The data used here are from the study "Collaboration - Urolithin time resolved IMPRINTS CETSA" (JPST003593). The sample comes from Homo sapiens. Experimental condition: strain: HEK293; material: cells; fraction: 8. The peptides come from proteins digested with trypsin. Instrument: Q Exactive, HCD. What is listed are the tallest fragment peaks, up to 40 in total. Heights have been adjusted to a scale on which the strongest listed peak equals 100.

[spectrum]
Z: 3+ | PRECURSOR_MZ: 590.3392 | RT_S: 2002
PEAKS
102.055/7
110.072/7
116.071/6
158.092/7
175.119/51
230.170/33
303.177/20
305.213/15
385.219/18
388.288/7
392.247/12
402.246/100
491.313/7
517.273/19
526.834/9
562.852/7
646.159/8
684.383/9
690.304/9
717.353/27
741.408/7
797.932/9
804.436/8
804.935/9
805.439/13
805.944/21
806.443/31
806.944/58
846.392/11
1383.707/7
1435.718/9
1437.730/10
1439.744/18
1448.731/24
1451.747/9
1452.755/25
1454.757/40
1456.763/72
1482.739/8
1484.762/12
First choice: [TMTpro]-SVK[TMTpro]EAEDNIR (confidence 0.99)
Intensity explained: 38%
Cleavages seen: 8 of 9
Protein match: Prefoldin subunit 1 (PFDN1, O60925)
Taxon: Homo sapiens
Order not fixed by the main ion series: A5-E6
Peaks accounted for: 102.055 -> immonium E, 158.092 -> y1-NH3, 175.119 -> y1, 305.213 -> cleaved tag, 385.219 -> y3-NH3, 392.247 -> b1, 402.246 -> y3, 491.313 -> b2, 517.273 -> y4, 526.834 -> b4^2, 684.383 -> b7^2, 717.353 -> y6, 741.408 -> b8^2, 846.392 -> y7